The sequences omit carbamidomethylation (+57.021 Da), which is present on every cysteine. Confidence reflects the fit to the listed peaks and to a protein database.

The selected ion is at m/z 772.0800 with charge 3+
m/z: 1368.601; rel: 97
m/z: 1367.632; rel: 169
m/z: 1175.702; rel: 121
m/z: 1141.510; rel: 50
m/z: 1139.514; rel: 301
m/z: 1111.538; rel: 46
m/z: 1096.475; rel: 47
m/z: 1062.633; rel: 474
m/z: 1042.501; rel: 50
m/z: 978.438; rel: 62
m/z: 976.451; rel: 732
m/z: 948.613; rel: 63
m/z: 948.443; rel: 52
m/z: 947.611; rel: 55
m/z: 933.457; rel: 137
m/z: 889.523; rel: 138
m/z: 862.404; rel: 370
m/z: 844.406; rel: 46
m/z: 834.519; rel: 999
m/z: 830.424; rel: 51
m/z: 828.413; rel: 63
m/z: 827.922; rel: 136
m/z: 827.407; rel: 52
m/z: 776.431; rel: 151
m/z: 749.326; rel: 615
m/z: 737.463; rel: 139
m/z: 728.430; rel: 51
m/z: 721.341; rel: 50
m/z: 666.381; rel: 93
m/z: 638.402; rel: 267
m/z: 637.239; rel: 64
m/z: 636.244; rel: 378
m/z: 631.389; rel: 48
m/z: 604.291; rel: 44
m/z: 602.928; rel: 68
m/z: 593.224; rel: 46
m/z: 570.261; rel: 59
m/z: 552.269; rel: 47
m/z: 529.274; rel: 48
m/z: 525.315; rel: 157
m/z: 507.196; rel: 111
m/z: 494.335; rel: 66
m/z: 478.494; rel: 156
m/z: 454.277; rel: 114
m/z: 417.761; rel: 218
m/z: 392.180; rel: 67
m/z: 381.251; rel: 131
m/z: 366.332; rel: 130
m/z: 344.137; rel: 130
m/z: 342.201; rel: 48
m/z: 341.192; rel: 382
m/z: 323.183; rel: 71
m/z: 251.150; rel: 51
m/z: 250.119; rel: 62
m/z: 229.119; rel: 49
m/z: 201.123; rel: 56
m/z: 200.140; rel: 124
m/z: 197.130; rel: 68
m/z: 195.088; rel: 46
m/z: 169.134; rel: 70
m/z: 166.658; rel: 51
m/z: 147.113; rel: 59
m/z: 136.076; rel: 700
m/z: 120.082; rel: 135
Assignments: [(147.113, "y1"), (341.192, "y3"), (454.277, "y4"), (525.315, "y5"), (638.402, "y6"), (737.463, "y7"), (834.519, "y8"), (417.761, "y8++"), (947.611, "y9"), (1062.633, "y10"), (1175.702, "y11"), (344.137, "b2"), (507.196, "b3"), (636.244, "b4"), (749.326, "b5"), (862.404, "b6"), (976.451, "b7"), (1139.514, "b8"), (570.261, "b8++"), (1367.632, "b10"), (323.183, "y3-H2O"), (844.406, "b6-H2O"), (169.134, "int PV-CO"), (195.088, "int HG"), (197.130, "int PV"), (201.123, "int ID-CO"), (229.119, "int ID"), (251.150, "int IH"), (342.201, "int IDL"), (381.251, "int PVLA"), (392.180, "int YID"), (494.335, "int PVLAI"), (631.389, "int PVLAIH"), (136.076, "imm(Y)"), (948.613, "y9 13C")]
Peptide: (+43.01)-YHYELLNYIDLPVLAIHGK 99%
Mods: carbamylation on the N-terminus
Monoisotopic mass: 2313.2158 Da
Precursor mass error: +1.0 ppm
Intensity explained: 76%
Bond coverage: 16 of 18
Taxon: Homo sapiens
Measured neutral mass: 2313.218 Da

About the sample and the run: Sample origin: Homo sapiens. Sample conditions: run type: fraction series; strain: HEK293; material: cells; dose: 25 µg peptide; fraction: 03. Peptides were generated by digestion with trypsin. The spectra were recorded with HCD fragmentation.